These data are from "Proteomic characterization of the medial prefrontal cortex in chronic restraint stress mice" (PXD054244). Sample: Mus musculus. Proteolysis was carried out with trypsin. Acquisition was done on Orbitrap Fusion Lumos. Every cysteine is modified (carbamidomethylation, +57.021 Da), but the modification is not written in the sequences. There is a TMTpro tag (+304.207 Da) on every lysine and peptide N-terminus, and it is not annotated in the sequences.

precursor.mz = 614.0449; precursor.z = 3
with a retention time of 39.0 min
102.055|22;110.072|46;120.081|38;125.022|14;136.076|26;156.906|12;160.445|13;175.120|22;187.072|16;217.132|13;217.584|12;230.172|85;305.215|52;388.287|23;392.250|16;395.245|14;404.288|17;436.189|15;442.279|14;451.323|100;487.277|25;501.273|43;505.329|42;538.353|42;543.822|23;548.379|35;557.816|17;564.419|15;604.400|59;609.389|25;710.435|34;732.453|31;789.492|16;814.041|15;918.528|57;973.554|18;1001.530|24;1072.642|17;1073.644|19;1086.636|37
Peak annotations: y1 +K at 451.323 | y2 +S at 538.353 | y3 +A at 609.389 | y4 +T at 710.435 | b1 +S at 392.250 | b2 +L at 505.329 | b3 +V at 604.400 | b4 +Q at 732.453 | b5 +G at 789.492 | b6 +E at 918.528 | imm. E at 102.055 | tag ion at 305.215
Best hit: SLVQGELVTASK
Confidence: 0.99
Alternatives: nothing close
Formula: C69[13C]14H144N16[15N]4O25
Share of listed intensity explained: 43%
Source protein: Alpha-adducin (Add1, Q9QYC0)
Protein positions: 532-543
Neutral mass: 1839.113 Da
Residues whose order the peaks leave open: L7-V8